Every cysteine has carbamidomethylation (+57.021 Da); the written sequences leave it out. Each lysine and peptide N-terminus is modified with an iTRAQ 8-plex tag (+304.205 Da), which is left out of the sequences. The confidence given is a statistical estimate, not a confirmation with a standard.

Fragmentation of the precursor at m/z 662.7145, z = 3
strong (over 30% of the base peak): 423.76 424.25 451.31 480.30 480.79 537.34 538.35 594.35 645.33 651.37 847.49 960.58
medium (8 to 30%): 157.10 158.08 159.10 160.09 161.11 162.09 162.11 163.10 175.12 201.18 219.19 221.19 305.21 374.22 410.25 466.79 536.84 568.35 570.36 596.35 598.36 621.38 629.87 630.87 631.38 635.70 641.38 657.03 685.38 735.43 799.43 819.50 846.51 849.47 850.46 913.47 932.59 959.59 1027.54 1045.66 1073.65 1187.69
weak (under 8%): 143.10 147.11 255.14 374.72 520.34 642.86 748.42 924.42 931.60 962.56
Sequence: RQ(deam)SAVIINNM(ox)SK 95%
Modifications: deamidation on Q2 and oxidation on M10
Elemental formula: C70[13C]14H148N24[15N]2O26S
Theoretical neutral mass: 1985.1189 Da
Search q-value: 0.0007
Protein: ABC transporter domain-containing protein (PHATRDRAFT_27838, B7G0T6)
Protein positions: 248-259
Measured neutral mass: 1985.122 Da
Order not shown by the fragments: R1-A4
Fragment ions:
305.21: tag ion
374.72: b4++
424.25: b5++
451.31: y1
480.79: b6++
520.34: y2-H2O
537.34: b7++
538.35: y2
594.35: b8++
621.38: y3-CH4SO
641.38: precursor-CH4SO+++
642.86: b9-NH3++
651.37: b9++
657.03: precursor-NH3+++
685.38: y3
735.43: y4-CH4SO
748.42: b4
799.43: y4
819.50: a5
847.49: b5
849.47: y5-CH4SO
913.47: y5
932.59: a6
960.58: b6
1045.66: a7
1073.65: b7
1187.69: b8

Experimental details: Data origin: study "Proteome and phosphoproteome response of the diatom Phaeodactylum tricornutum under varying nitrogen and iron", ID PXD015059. This one is from Phaeodactylum tricornutum. The sample: material: cells. Proteins were subjected to digestion with trypsin. Acquisition instrument: LTQ Orbitrap Velos.